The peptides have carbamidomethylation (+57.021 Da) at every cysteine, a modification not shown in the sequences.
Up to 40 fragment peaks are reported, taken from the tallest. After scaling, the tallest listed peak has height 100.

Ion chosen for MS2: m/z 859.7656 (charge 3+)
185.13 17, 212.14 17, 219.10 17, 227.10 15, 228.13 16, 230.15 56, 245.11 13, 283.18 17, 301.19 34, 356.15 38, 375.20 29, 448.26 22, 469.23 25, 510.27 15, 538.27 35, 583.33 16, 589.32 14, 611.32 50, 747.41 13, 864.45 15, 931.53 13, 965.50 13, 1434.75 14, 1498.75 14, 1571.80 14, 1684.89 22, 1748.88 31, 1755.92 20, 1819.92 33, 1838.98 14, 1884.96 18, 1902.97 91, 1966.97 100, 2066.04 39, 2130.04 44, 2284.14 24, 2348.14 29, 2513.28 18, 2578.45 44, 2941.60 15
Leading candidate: TKAFYPEEISSM[Oxidation]VLTKM[Oxidation]KEIAE (confidence 90%)
Molecular formula: C114H185N25O38S2 | Error: -0.2 ppm | Cleavages seen: 9 of 21 | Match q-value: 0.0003 | Source protein: Heat shock 70 kDa protein 1A (HSPA1A, P0DMV8) | Protein's organism: Homo sapiens | Neutral mass: 2576.275 Da | Residues whose order the peaks leave open: T1-K2, P6-I9, S10-L14, K16-M17, K18-I20, A21-E22
Fragment annotation: {"185.13": "internal IA", "212.14": "b2-H2O", "219.10": "y2", "227.10": "internal PE", "230.15": "b2", "283.18": "b3-H2O", "301.19": "b3", "356.15": "internal PEE", "448.26": "b4", "469.23": "internal PEEI", "510.27": "internal KAFY", "583.33": "a5", "589.32": "y5", "611.32": "b5", "864.45": "y7", "965.50": "y8", "1434.75": "y13-CH4SO", "1498.75": "y13", "1902.97": "y17-CH4SO", "1966.97": "y17", "2066.04": "y18-CH4SO", "2130.04": "y18", "2284.14": "y20-CH4SO", "2348.14": "y20"}

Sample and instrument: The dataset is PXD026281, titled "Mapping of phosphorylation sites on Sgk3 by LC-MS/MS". In terms of species, the sample is from Homo sapiens. Conditions of this sample: strain: HEK 293T cells (expression host); material: purified recombinant Sgk3 protein; extract: GluC digest. Proteolytic enzyme: Glu-C. The mass spectrometer was Q Exactive. Charge deconvolution was applied to those fragments whose charge was readable.